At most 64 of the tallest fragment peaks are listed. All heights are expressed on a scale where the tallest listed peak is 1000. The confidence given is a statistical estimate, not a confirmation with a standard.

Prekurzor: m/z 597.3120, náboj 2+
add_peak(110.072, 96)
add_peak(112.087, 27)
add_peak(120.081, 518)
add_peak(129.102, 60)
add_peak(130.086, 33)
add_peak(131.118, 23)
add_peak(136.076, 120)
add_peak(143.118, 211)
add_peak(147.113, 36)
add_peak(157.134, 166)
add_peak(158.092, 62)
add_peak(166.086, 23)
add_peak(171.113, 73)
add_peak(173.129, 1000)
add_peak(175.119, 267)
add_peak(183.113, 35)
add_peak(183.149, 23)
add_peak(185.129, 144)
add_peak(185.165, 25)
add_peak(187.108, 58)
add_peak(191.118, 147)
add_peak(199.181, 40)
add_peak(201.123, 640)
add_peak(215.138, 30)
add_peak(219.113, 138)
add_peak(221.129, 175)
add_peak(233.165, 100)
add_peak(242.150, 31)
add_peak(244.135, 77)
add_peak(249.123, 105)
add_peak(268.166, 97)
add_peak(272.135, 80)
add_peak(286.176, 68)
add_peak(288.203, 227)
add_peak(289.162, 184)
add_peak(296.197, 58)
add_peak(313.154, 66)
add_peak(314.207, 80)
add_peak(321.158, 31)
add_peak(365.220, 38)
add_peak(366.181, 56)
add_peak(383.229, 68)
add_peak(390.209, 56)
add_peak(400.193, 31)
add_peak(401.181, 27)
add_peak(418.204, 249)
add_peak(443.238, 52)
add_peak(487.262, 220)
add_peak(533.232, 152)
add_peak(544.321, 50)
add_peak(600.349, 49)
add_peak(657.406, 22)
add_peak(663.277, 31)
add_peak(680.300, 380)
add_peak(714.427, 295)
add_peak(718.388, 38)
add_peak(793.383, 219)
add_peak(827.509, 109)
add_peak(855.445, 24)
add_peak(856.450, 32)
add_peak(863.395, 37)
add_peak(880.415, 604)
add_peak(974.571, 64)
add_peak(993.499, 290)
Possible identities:
  SLLSLFDENR | firm
Formula: C52H84N14O18
Calculated mass: 1192.6088 Da
Precursor mass error: +0.5 ppm
Explained intensity: 59%
Bonds covered: 8 of 9
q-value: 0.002
Precursor neutral mass: 1192.609 Da
Specificity: one end was not made by the enzyme
Peak annotations: a2 (173.129), b2 (201.123), y7 (880.415), imm. F (120.081), y5 (680.300), y8 (993.499), y1 (175.119), y3 (418.204), y6 (793.383), y2 (289.162), y4 (533.232), y2-17 (272.135), b3 (314.207), b4-18 (383.229), y1-17 (158.092), b3-18 (296.197), y7-17 (863.395), b2-18 (183.113), y3-18 (400.193), y5-17 (663.277), y3-17 (401.181), imm. R-17 (112.087)

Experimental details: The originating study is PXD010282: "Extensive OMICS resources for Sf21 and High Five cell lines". Species listed for the study: Spodoptera frugiperda and Trichoplusia ni. Recorded for this sample: strain: Sf21; material: cells; extract: tryptic peptides, high pH reversed-phase prefractionated; method: MaxQuant Andromeda peak list, HCD FTMS. Proteolysis was carried out with trypsin. Peaks come from MaxQuant's processed lists, in which most multiply charged fragments are given as 1+.